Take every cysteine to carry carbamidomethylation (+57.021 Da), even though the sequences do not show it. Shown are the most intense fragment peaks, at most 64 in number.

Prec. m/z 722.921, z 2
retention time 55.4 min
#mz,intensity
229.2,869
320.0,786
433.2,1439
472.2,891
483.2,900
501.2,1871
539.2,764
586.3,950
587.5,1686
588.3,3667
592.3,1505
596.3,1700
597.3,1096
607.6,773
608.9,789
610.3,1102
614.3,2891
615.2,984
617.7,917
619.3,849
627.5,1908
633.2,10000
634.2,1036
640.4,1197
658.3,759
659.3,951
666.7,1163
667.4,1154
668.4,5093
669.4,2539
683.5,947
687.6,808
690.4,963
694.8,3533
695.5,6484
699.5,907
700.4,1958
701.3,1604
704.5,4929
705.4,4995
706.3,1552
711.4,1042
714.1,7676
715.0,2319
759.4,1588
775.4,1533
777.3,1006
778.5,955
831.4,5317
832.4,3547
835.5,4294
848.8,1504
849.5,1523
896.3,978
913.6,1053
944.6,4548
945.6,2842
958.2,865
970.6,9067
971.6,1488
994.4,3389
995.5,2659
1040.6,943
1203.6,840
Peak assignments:
y4 472.2
y6 +PV 668.4
y7 +Y 831.4
y8 +L 944.6
b5 501.2
b6 +L 614.3
b7 +Y 777.3
b5-H2O 483.2
b6-H2O 596.3
b7-H2O 759.4
a6 586.3
prec-H2O++ 714.1
b6 M+1 615.2
y6 M+1 669.4
y7 M+1 832.4
y8 M+1 945.6
Putative IDs:
  WGSGLLYPVALLR 90%
Chemical formula: C70H109N17O16
Calculated mass: 1443.8238 Da
Explained intensity: 31%
Cleavages seen: 4 of 12
Peptide ends: one end was not made by the enzyme

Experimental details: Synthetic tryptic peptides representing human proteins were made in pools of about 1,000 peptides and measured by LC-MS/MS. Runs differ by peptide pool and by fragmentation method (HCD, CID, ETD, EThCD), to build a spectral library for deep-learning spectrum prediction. Synthetic tryptic peptide pools, 1 h LC gradient, Orbitrap Fusion Lumos, DDA with HCD, ion trap CID, ETD fragmentation methods. Recorded for this sample: run type: standard; material: synthetic tryptic peptide pool. Fragmentation method: CID. The fragment scans are low resolution (about ±0.5 m/z). No biological sample was used; the peptides were synthesised.